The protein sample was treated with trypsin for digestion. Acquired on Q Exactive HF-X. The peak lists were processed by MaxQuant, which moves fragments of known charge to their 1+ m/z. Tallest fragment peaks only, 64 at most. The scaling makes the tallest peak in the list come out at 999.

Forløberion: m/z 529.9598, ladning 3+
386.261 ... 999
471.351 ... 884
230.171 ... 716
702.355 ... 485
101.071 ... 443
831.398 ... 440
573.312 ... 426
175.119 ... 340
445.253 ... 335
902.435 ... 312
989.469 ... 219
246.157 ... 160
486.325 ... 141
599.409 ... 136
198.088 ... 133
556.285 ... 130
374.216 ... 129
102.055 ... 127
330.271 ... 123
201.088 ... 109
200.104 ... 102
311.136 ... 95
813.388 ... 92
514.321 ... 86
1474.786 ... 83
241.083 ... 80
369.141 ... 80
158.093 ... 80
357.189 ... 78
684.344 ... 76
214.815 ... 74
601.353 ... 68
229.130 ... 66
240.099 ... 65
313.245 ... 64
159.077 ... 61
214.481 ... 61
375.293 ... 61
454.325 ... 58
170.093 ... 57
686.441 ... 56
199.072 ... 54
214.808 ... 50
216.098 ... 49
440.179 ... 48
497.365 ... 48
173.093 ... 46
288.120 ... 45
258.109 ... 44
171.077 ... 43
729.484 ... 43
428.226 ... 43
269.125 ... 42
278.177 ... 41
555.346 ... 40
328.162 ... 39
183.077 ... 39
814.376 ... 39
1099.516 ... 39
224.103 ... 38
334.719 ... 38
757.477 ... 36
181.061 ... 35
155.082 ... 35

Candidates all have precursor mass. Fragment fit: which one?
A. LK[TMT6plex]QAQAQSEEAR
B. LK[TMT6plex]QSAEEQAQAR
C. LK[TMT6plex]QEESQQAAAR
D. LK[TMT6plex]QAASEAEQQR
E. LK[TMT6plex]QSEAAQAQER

Select B (LK[TMT6plex]QSAEEQAQAR). The b and y ions that match come to 6 for A, 14 for B, 6 for C, 5 for D and 8 for E.

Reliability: secure, 99%
Identified fragments: immonium Q (101.071) | immonium E (102.055) | y1-NH3 (158.093) | internal SA (159.077) | internal AE-CO (173.093) | y1 (175.119) | internal AE-H2O (183.077) | internal QS-H2O (198.088) | internal QA (200.104) | internal AE (201.088) | internal QS (216.098) | y2-NH3 (229.130) | tag ion (230.171) | internal EQ-H2O (240.099) | y2 (246.157) | internal EQ (258.109) | internal SAE (288.120) | internal QAQ (328.162) | b4-H2O^2+ (334.719) | y3-NH3 (357.189) | y3 (374.216) | y4-NH3 (428.226) | y4 (445.253) | b2-NH3 (454.325) | b2 (471.351) | internal K[TMT6plex]Q (486.325) | y5-NH3 (556.285) | y5 (573.312) | b3 (599.409) | y6-H2O (684.344) | b4 (686.441) | y6 (702.355) | a5 (729.484) | b5 (757.477) | y7-H2O (813.388) | y7-NH3 (814.376) | y7 (831.398) | y8 (902.435) | y9 (989.469) | y10-H2O (1099.516) | y11 (1474.786)